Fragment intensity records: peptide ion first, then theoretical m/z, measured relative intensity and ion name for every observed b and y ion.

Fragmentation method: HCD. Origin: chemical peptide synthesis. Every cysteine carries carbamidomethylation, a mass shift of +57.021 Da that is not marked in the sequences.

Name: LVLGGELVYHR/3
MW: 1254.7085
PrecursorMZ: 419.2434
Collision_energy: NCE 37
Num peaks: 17
156.593 10 y2(2+)
175.119 769 y1
213.160 360 b2
238.124 30 y3(2+)
287.658 40 y4(2+)
312.178 320 y2
344.200 40 y5(2+)
437.233 20 y7(2+)
465.743 40 y8(2+)
475.241 999 y3
569.329 10 b6
574.310 799 y4
687.394 500 y5
816.436 80 y6
873.458 200 y7
930.479 689 y8
1043.563 30 y9

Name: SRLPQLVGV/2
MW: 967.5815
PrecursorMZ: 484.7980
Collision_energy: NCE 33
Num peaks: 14
118.086 150 y1
175.108 420 y2
227.642 10 b4(2+)
244.140 40 b2
274.176 70 y3
291.672 220 b5(2+)
348.214 90 b6(2+)
357.224 100 b3
397.748 30 b7(2+)
454.277 20 b4
582.336 759 b5
695.420 999 b6
794.488 400 b7
851.510 170 b8

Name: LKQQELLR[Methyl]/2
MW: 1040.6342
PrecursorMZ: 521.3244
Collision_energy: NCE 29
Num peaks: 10
189.135 150 y1
242.186 270 b2
302.219 90 y2
370.245 120 b3
400.735 90 y6(2+)
415.303 80 y3
464.782 589 y7(2+)
544.345 150 y4
672.404 380 y5
800.462 999 y6